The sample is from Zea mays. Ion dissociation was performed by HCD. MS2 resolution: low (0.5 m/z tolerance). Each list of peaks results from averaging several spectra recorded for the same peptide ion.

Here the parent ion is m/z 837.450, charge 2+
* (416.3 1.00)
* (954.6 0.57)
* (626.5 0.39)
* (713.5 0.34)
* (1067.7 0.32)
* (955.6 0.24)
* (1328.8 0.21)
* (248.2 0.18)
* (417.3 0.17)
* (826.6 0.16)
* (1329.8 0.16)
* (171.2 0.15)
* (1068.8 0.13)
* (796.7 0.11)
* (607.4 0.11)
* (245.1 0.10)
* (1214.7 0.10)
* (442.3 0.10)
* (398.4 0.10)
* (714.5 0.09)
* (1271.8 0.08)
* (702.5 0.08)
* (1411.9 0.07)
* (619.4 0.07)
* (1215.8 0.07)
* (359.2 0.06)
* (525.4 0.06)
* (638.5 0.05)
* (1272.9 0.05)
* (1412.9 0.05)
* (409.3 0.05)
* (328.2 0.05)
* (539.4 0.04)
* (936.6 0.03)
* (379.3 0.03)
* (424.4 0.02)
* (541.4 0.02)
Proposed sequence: TPM[+15.9949]GGFLGALSPLPATK (confidence 0.99)
Modifications: oxidation on M3; Molecular formula: C76H124N18O22S; Explained intensity: 88%; Backbone bonds with an ion: 10 of 16; Residues whose order the peaks leave open: T1-M3, G8-A9, P12-L13, P14-A15, T16-K17
Fragment annotation:
m/z 171.2: a2
m/z 248.2: y2
m/z 328.2: b3-H2O
m/z 398.4: y4-H2O
m/z 416.3: y4
m/z 417.3: y4 M+1
m/z 442.3: b5-H2O
m/z 525.4: y11-H2O++
m/z 607.4: b6
m/z 626.5: y6
m/z 702.5: b7-H2O
m/z 713.5: y7
m/z 714.5: y7 M+1
m/z 826.6: y8
m/z 936.6: y10-H2O
m/z 954.6: y10
m/z 955.6: y10 M+1
m/z 1067.7: y11
m/z 1068.8: y11 M+1
m/z 1214.7: y12
m/z 1215.8: y12 M+1
m/z 1271.8: y13
m/z 1272.9: y13 M+1
m/z 1328.8: y14
m/z 1329.8: y14 M+1